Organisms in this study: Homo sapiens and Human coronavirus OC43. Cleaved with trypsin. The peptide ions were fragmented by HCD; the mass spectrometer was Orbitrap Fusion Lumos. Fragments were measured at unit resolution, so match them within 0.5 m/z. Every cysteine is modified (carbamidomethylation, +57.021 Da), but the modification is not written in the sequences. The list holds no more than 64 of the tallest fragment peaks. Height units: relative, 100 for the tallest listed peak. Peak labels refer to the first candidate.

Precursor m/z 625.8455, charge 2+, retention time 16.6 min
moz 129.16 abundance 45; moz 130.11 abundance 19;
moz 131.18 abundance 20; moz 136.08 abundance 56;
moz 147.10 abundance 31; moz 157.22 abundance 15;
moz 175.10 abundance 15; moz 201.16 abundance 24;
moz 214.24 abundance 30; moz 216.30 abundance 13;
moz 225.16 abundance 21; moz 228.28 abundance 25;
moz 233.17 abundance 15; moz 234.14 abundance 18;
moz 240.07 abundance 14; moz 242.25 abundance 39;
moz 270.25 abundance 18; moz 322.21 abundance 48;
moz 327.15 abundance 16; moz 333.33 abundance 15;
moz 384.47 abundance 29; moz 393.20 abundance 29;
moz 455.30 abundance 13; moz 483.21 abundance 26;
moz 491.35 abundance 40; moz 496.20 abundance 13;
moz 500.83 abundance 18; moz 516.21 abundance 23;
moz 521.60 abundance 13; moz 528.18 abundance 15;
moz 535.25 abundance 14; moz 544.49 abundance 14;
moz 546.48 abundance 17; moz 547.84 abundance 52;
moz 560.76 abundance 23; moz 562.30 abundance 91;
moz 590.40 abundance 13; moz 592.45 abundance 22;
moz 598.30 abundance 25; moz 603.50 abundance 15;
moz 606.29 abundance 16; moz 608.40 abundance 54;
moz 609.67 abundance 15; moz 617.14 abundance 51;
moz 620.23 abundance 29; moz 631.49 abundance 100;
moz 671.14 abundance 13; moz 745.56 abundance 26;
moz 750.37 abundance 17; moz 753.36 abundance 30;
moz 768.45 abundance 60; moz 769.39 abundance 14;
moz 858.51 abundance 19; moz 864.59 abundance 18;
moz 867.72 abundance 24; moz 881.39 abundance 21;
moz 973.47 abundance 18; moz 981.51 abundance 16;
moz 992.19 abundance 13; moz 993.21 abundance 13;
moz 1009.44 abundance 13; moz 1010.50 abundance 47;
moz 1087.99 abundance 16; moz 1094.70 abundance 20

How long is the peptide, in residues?
Number of residues: 13.

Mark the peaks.
y1 +K	147.10
y2 +S	234.14
y7	631.49
y8 +H	768.45
y9 +V	867.72
y10 +N	981.51
y10²⁺	491.35
y11 +L	1094.70
y11²⁺	547.84
b2 +GV	157.22
b3 +L	270.25
b5 +NV	483.21
b6 +H	620.23
a2	129.16
a3	242.25
a5	455.30
precursor-H2O²⁺	617.14
y8+i	769.39

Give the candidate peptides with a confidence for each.
GVLNVHPAASASK - 0.99

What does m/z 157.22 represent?
You are looking at b2 at m/z 157.22, which corresponds to the first 2 residues (GV), charge 1+.

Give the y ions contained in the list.
y1, y2, y7, y8, y9, y10 and y11.

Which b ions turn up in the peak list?
b2, b3, b5 and b6.